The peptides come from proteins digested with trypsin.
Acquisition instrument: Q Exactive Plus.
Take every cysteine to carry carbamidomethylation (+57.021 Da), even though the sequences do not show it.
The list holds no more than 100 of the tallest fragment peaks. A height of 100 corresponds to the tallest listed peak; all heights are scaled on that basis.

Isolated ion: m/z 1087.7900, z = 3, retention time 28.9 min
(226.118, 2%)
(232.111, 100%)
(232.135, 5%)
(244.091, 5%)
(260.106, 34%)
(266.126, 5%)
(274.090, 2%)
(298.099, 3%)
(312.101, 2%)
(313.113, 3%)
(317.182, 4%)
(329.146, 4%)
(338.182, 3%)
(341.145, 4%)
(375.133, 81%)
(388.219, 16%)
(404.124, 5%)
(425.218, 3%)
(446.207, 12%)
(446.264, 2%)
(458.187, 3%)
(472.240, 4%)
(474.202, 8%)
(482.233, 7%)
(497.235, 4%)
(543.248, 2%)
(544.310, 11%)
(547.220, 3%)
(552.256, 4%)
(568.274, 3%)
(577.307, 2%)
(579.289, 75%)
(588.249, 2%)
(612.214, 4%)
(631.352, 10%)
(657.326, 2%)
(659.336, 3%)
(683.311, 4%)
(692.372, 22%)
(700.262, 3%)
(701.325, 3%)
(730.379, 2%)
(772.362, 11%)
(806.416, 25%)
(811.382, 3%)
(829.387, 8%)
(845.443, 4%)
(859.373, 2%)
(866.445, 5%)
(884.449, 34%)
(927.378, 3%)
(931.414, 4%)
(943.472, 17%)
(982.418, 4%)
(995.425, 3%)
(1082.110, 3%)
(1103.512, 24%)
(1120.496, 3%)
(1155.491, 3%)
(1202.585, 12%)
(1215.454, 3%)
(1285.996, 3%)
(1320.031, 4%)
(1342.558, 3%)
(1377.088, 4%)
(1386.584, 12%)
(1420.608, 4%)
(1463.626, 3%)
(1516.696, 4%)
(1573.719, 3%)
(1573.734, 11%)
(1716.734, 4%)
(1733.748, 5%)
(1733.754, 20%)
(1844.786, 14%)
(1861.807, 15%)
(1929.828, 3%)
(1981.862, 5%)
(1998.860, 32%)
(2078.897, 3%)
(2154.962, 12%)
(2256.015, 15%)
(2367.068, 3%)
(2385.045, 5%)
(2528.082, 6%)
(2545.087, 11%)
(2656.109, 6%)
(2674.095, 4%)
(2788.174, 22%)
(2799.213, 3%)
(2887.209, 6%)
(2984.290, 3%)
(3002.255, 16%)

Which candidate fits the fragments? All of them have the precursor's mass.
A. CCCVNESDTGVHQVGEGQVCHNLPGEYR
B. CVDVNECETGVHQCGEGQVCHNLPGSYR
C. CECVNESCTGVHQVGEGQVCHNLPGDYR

B fits best. b and y ions that find a matching peak: 1 for A, 29 for B and 1 for C.

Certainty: secure, 99%
Identified fragments:
  338.18 y2
  425.22 y3
  482.23 y4
  579.29 y5
  692.37 y6
  806.42 y7
  943.47 y8
  472.24 y8(2+)
  1103.51 y9
  552.26 y9(2+)
  1202.59 y10
  1516.70 y13
  1573.72 y14
  1733.75 y15
  1861.81 y16
  931.41 y16(2+)
  1998.86 y17
  2154.96 y19
  2256.02 y20
  2385.05 y21
  2545.09 y22
  2674.10 y23
  2788.17 y24
  2887.21 y25
  3002.26 y26
  260.11 b2
  375.13 b3
  474.20 b4
  588.25 b5
  543.25 y9-18(2+)
  1716.73 y15-17
  1844.79 y16-17
  1981.86 y17-17
  2367.07 y21-18
  2528.08 y22-17
  2656.11 y23-18
  2984.29 y26-18
  700.26 b6-17
  232.11 a2
  446.21 a4
  1082.11 p-17(3+)
  244.09 NE internal
  266.13 HQ internal
  298.10 CH internal
  329.15 DVN internal
  404.12 NEC internal
  458.19 DVNE internal